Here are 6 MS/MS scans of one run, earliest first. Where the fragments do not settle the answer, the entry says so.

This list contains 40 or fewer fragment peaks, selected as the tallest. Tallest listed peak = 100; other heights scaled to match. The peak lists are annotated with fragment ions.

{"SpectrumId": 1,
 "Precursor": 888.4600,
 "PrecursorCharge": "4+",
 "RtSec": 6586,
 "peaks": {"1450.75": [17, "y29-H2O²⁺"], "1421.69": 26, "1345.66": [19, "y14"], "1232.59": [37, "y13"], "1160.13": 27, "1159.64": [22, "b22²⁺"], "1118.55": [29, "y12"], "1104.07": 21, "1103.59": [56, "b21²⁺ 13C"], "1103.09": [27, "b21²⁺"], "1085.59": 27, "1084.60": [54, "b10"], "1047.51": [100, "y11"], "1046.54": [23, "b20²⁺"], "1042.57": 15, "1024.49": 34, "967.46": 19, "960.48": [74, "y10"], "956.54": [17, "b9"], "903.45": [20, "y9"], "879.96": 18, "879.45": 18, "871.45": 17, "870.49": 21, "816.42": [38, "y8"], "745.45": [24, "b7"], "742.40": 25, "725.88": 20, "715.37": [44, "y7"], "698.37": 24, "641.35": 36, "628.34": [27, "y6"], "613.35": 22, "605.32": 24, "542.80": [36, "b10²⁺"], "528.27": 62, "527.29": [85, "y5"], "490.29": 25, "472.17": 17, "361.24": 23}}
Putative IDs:
#1 ALGHRPIPNQPPTAAHTANFLLNASGSTSTPAPSR with an M+1 precursor [likely]
#2 ALGHRPIPNQPPTAAHTAN[+0.9840]FLLNASGSTSTPAPSR [unlikely]
Either deamidation, or the instrument picked a heavier isotope.
Species: Homo sapiens

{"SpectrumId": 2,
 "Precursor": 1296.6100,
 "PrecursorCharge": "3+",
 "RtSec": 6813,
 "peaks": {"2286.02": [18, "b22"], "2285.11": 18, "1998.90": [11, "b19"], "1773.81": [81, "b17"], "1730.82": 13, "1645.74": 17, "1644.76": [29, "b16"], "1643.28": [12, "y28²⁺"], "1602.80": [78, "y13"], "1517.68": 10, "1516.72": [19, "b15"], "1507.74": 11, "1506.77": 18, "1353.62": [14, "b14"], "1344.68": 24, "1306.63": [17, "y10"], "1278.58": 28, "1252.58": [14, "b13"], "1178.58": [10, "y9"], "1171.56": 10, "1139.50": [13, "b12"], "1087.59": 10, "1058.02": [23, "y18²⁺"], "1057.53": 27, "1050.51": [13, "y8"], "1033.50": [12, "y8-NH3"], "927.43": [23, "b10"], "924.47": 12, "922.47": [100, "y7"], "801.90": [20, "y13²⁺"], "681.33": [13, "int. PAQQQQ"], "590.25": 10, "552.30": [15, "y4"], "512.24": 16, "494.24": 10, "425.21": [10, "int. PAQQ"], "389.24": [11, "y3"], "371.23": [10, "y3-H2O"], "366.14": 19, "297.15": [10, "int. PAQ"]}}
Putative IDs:
#1 SGGSNAEPARPDITYQEPQGTQ[+0.9840]PAQQQQPC[+57.0215]LYEIK [possible]
#2 SGGSNAEPARPDITYQEPQ[+0.9840]GTQPAQQQQPC[+57.0215]LYEIK [unlikely]
Too few site-determining ions to place the modification firmly.
Species: Homo sapiens

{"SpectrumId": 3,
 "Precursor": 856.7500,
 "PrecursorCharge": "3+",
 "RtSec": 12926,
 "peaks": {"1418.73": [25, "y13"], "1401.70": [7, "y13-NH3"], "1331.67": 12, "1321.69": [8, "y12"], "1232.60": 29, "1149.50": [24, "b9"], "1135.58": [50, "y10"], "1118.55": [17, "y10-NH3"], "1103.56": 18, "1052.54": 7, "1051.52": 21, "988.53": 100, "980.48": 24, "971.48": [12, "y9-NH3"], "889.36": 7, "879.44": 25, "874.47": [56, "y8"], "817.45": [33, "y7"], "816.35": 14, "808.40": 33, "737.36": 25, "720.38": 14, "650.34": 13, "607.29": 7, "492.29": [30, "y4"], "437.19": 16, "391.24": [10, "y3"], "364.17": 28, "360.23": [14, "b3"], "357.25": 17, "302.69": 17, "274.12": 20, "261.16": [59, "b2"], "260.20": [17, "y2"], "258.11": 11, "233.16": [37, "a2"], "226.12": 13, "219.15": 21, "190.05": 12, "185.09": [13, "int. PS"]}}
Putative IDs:
#1 LFVWNDMNEPSVFNGPEVTMLK with an M+1 precursor [probable]
Chemical formula: C117H175N27O34S2
Species: Homo sapiens

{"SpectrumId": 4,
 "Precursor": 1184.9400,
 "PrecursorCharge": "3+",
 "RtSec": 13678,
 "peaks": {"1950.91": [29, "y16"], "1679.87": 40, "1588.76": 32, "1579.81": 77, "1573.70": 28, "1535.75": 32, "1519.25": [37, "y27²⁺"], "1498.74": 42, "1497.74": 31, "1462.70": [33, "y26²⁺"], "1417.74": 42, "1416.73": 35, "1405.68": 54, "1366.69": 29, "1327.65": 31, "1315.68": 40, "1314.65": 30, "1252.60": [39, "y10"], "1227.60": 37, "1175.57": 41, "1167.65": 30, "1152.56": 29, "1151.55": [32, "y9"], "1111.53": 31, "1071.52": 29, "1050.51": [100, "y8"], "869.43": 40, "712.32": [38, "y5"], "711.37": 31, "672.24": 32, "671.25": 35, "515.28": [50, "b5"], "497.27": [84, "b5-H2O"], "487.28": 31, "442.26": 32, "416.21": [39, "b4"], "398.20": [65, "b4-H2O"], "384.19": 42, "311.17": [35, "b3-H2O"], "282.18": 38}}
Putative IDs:
#1 LSQSVIDGVTVLGGQFHDYGLLTTPQLHYMVY with an M+1 precursor [likely]
#2 LSQSVIDGVTVLGGQ[+0.9840]FHDYGLLTTPQLHYMVY [unlikely]
Either deamidation, or the instrument picked a heavier isotope.
Species: Homo sapiens

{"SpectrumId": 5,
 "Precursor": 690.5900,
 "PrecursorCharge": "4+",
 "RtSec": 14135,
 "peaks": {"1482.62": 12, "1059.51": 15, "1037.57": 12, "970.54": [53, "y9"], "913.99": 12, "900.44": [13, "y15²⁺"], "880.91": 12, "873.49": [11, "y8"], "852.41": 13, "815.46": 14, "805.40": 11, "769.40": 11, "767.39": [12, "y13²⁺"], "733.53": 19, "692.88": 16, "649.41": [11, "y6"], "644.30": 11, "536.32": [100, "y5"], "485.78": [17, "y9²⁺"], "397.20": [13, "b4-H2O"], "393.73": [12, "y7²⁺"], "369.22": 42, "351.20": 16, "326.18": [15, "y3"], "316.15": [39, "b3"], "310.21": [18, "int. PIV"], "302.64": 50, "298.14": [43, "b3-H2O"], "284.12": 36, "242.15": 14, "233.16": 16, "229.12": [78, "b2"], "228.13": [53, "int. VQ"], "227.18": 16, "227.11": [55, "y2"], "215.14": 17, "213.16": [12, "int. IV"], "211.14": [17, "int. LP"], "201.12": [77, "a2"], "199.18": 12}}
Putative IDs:
#1 LDSVVQWMEHFETWPSHLPIVAH with an M+1 precursor [likely]
#2 LDSVVQ[+0.9840]WMEHFETWPSHLPIVAH [unlikely]
Either deamidation, or the instrument picked a heavier isotope.
Species: Homo sapiens

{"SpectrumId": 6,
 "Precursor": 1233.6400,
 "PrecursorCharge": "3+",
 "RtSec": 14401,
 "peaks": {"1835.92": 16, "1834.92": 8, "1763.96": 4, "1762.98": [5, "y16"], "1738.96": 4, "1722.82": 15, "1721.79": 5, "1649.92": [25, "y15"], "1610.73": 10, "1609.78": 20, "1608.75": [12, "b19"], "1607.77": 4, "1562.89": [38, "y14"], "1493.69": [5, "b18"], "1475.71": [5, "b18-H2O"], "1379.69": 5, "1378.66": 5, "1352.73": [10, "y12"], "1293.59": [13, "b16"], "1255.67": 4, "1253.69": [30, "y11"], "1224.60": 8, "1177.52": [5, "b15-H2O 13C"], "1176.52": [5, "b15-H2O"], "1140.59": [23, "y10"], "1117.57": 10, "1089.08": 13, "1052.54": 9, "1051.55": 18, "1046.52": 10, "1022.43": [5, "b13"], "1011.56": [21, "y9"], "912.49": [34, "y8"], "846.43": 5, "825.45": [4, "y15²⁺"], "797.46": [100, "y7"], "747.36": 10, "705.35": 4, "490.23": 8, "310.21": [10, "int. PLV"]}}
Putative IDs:
#1 GGGYGGASGMGGITAVTVN[+0.9840]QSLLSPLVLEVDPNIQAVR [possible]
#2 GGGYGGASGMGGITAVTVNQ[+0.9840]SLLSPLVLEVDPNIQAVR [unlikely]
#3 GGGYGGASGMGGITAVTVNQSLLSPLVLEVDPNIQAVR with an M+1 precursor [unlikely]
Species: Homo sapiens

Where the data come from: Sample: Homo sapiens. The sample: strain: OVISE; material: cultured cells; genotype: ARID1A mutant with tet-inducible wild-type ARID1A; treatment: doxycycline (ARID1A induction); dose: 1 µg/ml; time: 96 h; medium: RPMI 1640 with 10% fetal calf serum. Ion dissociation was performed by HCD.